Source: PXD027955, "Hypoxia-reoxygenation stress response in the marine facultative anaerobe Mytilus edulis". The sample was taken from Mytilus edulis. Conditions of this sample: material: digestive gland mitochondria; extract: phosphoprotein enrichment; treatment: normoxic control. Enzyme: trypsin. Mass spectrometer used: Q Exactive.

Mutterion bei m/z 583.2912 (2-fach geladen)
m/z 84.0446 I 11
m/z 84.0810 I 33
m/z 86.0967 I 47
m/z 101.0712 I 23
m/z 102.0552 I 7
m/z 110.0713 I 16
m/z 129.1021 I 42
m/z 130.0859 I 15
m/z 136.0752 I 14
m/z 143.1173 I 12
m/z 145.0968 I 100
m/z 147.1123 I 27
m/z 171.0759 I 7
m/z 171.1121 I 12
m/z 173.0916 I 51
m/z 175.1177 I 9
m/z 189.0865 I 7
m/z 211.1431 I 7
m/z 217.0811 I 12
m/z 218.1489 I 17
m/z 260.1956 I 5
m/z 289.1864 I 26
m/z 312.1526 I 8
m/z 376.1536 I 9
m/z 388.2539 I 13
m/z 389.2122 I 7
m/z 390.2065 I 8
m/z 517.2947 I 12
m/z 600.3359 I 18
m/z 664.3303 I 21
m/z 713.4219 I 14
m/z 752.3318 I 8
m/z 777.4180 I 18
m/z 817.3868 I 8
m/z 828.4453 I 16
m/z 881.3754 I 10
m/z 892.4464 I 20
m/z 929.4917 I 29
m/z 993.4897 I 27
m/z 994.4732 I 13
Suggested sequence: TATDLM(+15.99)EVAAK [99%]
Modifications: oxidation on M6 | Chemical formula: C48H84N12O19S | Calculated mass: 1164.5696 Da | Error: -1.5 ppm | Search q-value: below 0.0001 | Neutral mass: 1164.568 Da
Labelled peaks: 84.0446 -> E-H2O immonium; 84.0810 -> K-NH3 immonium; 86.0967 -> L/I immonium; 102.0552 -> E immonium; 129.1021 -> y1-H2O; 130.0859 -> y1-NH3; 143.1173 -> int(VA-CO); 145.0968 -> a2; 147.1123 -> y1; 171.1121 -> int(VA); 173.0916 -> b2; 189.0865 -> int(TD-CO); 217.0811 -> int(TD); 218.1489 -> y2; 289.1864 -> y3; 376.1536 -> int(DLM(+15.99)); 388.2539 -> y4; 389.2122 -> y7 2+; 517.2947 -> y5; 600.3359 -> y6-CH4SO; 664.3303 -> y6; 713.4219 -> y7-CH4SO; 777.4180 -> y7; 828.4453 -> y8-CH4SO; 892.4464 -> y8; 929.4917 -> y9-CH4SO; 993.4897 -> y9